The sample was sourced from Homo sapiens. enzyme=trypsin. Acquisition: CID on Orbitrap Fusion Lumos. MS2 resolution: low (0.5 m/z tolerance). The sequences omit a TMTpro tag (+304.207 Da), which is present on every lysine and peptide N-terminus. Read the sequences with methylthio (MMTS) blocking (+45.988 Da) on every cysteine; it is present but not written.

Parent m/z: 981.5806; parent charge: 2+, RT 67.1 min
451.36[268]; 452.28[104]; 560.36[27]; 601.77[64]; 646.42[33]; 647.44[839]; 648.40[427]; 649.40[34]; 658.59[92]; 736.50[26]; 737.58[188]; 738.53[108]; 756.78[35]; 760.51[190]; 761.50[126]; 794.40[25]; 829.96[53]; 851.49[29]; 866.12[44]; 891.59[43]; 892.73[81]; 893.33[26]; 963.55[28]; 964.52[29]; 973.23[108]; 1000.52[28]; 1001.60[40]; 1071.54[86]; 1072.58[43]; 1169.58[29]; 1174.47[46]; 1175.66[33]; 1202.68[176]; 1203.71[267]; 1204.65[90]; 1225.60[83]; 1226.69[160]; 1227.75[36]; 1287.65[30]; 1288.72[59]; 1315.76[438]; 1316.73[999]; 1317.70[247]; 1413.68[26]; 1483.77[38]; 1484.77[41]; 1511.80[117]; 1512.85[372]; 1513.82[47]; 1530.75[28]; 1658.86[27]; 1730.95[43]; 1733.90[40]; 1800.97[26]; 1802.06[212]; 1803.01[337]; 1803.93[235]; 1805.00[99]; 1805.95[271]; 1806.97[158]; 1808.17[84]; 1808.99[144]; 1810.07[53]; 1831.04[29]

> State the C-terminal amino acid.
Lysine, written K.

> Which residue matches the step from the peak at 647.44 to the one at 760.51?
A gap of 113.07 fits leucine or isoleucine (L/I), residue mass 113.08.

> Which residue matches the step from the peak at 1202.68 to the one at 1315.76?
The match is leucine or isoleucine (L/I): gap 113.08, residue mass 113.08.

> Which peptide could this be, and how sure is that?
{"KGGCAMLPVK": "very strong, 99%"}

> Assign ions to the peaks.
{"y1": 451.36, "y1 13C": 452.28, "y3": 647.44, "y3 13C": 648.40, "b7^2": 658.59, "b1": 737.58, "b1 13C": 738.53, "y4": 760.51, "b3": 851.49, "y5": 891.59, "b4": 1000.52, "b5": 1071.54, "b5 13C": 1072.58, "b6": 1202.68, "y9": 1225.60, "b7": 1315.76, "b9": 1511.80}

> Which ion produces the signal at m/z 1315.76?
Ion: b7. m/z: 1315.76. Corresponds to the first 7 residues (KGGCAML), charge 1+.

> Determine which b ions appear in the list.
b1, b3, b4, b5, b6, b7 and b9.

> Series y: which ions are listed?
y1, y3, y4, y5 and y9.

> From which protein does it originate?
ALK tyrosine kinase receptor (ALK, Q9UM73), residues 1285 to 1294.